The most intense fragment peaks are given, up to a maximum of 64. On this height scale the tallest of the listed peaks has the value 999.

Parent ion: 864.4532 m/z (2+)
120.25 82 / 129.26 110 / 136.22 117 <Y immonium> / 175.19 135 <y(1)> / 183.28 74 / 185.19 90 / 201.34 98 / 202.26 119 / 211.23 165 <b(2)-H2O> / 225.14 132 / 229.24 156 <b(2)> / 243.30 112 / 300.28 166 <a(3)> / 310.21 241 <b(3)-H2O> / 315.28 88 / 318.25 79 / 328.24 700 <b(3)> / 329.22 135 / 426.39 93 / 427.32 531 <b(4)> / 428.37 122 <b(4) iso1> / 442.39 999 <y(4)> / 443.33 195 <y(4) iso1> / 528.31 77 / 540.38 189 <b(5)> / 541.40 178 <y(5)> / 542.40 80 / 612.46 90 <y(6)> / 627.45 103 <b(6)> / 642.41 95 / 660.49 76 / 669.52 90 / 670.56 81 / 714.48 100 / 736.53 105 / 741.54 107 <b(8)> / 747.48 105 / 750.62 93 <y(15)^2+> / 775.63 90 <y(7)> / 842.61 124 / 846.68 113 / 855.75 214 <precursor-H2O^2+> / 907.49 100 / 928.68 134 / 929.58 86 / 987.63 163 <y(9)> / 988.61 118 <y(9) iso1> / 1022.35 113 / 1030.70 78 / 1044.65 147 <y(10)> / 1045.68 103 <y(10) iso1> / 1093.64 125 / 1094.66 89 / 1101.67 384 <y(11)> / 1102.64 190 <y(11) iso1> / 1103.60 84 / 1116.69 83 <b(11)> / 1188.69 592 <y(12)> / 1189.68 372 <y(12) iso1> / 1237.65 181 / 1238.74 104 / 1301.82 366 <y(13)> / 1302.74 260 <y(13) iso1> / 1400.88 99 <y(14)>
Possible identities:
  (+26.02)-DSVVLSGGPDYAVPLGR	85%
Modifications: an acetaldehyde adduct on the N-terminus
Theoretical neutral mass: 1726.8890 Da
Precursor mass error: +1.6 ppm
Share of listed intensity explained: 69%
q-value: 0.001

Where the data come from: Source organism: Arabidopsis thaliana. Sample conditions: material: seedlings; time: 10 days old. The proteins underwent trypsin digestion. Instrument: Orbitrap Fusion. Fragment masses are of low resolution, good to about 0.5 m/z.